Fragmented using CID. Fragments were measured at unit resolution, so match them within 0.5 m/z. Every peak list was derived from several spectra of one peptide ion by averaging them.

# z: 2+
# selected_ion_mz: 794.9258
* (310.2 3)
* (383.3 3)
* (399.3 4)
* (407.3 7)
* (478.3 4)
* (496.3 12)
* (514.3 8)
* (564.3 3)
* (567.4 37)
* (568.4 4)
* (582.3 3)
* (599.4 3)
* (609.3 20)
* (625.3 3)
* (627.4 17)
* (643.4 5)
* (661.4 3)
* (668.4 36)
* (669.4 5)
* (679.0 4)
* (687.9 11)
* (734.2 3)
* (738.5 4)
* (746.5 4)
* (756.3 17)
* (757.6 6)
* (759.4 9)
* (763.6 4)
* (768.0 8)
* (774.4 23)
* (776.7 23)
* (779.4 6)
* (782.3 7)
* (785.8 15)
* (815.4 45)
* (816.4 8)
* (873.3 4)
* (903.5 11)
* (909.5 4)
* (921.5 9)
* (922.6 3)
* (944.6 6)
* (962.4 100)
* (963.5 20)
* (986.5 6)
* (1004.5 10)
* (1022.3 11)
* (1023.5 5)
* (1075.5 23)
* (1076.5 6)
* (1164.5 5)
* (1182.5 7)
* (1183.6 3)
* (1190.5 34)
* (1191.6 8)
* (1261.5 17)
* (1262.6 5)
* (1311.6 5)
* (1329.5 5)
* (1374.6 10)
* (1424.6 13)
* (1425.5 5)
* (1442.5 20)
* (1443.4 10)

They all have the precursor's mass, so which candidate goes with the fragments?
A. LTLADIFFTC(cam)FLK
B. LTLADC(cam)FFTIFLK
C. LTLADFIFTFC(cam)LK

Answer: A
A count of matched b and y ions gives 20 for A, 13 for B and 17 for C.

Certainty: near certain
Labelled peaks: 407.3 is y3, 567.4 is y4, 668.4 is y5, 815.4 is y6, 962.4 is y7, 1075.5 is y8, 1190.5 is y9, 1261.5 is y10, 1374.6 is y11, 687.9 is y11++, 738.5 is y12++, 399.3 is b4, 514.3 is b5, 627.4 is b6, 774.4 is b7, 921.5 is b8, 1022.3 is b9, 1182.5 is b10, 1329.5 is b11, 1442.5 is b12, 310.2 is b3-H2O, 496.3 is b5-H2O, 609.3 is b6-H2O, 756.3 is b7-H2O, 903.5 is b8-H2O, 1004.5 is b9-H2O, 1164.5 is b10-H2O, 1311.6 is b11-H2O, 1424.6 is b12-H2O, 599.4 is a6, 785.8 is precursor-H2O++, 568.4 is y4 iso1, 669.4 is y5 iso1, 816.4 is y6 iso1, 922.6 is b8 iso1, 963.5 is y7 iso1, 1076.5 is y8 iso1, 1183.6 is b10 iso1, 1191.6 is y9 iso1, 1262.6 is y10 iso1, 1425.5 is b12-H2O iso1, 1443.4 is b12 iso1